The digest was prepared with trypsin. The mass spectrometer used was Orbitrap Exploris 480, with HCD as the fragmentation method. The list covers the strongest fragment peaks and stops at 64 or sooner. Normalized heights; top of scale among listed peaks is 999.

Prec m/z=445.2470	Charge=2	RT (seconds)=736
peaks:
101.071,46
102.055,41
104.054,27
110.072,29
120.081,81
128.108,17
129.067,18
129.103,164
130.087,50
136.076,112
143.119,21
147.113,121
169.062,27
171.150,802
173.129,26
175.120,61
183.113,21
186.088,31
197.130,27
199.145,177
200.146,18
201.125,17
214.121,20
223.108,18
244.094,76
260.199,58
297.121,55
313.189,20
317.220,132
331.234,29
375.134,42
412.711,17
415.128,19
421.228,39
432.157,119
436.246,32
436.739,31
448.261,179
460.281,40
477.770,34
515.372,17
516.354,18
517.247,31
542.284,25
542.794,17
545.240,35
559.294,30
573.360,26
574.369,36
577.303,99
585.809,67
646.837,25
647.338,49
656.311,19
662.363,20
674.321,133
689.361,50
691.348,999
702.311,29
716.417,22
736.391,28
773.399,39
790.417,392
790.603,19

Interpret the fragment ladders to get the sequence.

Precursor at m/z 445.2470 and 2+, hence neutral mass 888.479 Da.

The y ladder begins at 19.018 (water plus a proton) and is read from the C-terminus:
y1 147.113: +128.095 = K
y2 260.199: +113.086 = L/I
y3 317.220: +57.021 = G
y4 448.261: +131.041 = M
y5 577.303: +129.042 = E
y6 691.348: +114.045 = N
y7 790.417: +99.069 = V
Whole peptide (MH+) minus the last y ion: 99.07 = V

b series | from N-terminus | start H+ (1.007):
b2 199.145: +198.138 = a gap consistent with V + V
b3 313.189: +114.044 = N

The matched peptide is VVNEMGLK, calculated mass 888.474 Da. Caveat: nothing in these steps tells L from I.

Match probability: 99%
Ions assigned:
147.113,y1
260.199,y2
317.220,y3
448.261,y4
577.303,y5
691.348,y6
790.417,y7
199.145,b2
313.189,b3
129.103,y1-H2O
130.087,y1-NH3
559.294,y5-H2O
674.321,y6-NH3
171.150,a2
436.246,p-H2O²⁺
214.121,int(VN)
244.094,int(NE)
375.134,int(NEM)
432.157,int(NEMG)
102.055,immonium E
104.054,immonium M